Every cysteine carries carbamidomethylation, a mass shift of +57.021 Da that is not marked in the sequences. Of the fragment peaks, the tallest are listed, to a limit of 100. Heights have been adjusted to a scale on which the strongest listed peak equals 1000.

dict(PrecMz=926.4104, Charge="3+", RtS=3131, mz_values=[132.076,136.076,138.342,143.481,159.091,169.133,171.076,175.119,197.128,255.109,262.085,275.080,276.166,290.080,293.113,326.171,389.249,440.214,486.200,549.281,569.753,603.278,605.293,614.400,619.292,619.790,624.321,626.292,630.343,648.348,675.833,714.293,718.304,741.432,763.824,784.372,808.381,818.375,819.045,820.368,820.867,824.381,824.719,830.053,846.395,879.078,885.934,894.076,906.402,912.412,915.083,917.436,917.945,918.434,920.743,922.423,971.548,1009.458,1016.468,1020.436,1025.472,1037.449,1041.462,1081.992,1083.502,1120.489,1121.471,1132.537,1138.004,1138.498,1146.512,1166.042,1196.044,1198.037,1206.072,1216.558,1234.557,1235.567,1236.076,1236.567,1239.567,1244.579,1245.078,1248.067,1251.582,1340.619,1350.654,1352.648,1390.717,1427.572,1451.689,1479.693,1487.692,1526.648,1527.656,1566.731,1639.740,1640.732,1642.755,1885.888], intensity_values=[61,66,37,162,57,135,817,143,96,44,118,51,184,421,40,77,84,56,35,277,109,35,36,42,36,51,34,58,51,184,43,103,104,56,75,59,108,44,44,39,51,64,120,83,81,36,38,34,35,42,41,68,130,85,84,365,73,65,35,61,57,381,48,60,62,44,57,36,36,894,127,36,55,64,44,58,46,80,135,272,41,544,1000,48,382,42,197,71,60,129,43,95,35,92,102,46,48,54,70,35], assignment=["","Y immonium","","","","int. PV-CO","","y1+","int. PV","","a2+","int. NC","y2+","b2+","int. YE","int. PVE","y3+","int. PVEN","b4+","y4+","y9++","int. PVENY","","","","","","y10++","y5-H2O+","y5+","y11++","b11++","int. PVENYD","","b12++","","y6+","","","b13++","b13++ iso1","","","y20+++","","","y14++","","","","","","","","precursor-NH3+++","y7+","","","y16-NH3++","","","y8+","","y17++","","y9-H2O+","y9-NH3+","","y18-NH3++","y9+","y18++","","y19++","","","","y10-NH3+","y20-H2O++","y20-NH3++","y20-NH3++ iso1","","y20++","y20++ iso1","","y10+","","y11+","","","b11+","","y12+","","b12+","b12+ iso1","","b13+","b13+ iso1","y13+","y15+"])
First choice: [+43.0058]-DMPVENYDKYEVLTDNCVCITR - tentative, 40%
Precursor neutral mass: 2776.209 Da

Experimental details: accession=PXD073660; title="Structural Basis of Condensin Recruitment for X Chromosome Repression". The sample was sourced from Caenorhabditis elegans. The study asks how the C. elegans dosage compensation condensin IDC is recruited to the X chromosomes and identifies SDC-3 as an adaptor binding the DPY-27 elbow. Purified recombinant condensin IDC subcomplexes and SDC-3 fragments were cross-linked with BS3 and analysed by cross-linking mass spectrometry to support cryo-EM structural modelling. Sample conditions: treatment: BS3 cross-linking; dose: 0.5 mM BS3; extract: in-gel trypsin digest of cross-linked bands. The sample was digested using trypsin. The data come from Orbitrap Ascend.